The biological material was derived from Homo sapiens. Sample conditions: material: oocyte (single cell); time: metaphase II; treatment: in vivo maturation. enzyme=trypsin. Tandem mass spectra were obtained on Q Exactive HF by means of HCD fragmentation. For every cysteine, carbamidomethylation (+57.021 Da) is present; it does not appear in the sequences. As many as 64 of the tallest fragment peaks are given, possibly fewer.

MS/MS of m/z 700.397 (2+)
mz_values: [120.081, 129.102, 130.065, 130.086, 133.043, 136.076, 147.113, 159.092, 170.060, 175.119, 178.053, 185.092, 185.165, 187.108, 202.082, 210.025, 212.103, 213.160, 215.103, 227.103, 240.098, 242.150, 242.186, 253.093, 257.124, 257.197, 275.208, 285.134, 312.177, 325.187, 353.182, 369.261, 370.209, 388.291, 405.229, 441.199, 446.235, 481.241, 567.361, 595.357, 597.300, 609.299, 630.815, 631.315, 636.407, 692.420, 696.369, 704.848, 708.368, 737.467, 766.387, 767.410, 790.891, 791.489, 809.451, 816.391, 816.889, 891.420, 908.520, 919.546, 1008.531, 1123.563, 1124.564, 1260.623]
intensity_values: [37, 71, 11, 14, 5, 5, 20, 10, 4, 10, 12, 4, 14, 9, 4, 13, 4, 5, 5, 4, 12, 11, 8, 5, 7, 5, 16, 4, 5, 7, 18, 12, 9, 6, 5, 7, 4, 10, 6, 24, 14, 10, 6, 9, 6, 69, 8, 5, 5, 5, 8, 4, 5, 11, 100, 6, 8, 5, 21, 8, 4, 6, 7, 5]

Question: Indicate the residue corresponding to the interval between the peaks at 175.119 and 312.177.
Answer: The residue mass of histidine (H) is 137.059, which matches the gap of 137.058.

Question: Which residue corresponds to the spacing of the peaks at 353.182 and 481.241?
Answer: A difference of 128.059 is observed; it matches glutamine (Q), residue mass 128.059.

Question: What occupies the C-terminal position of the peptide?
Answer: Arginine (R).

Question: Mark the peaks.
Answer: 175.119 -> y1 +R, 312.177 -> y2 +H, 692.420 -> y6, 791.489 -> y7 +V, 919.546 -> y8 +Q, 240.098 -> b2 +[-17.0265]-QQ, 353.182 -> b3 +L, 481.241 -> b4 +Q, 609.299 -> b5 +Q, 708.368 -> b6 +V, 212.103 -> a2, 325.187 -> a3, 370.209 -> QLQ internal

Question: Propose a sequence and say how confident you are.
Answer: [-17.0265]-QQLQQVPGLLHR
Estimated confidence: near certain

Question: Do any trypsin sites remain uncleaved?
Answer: No missed sites.

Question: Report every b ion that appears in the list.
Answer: b2, b3, b4, b5 and b6.

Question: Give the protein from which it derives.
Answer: Tubulin--tyrosine ligase-like protein 12 (TTLL12, Q14166), residues 133 to 144.

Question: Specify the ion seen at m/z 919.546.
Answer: Peak m/z 919.546 -> y8: the last 8 residues (QVPGLLHR), charge 1+.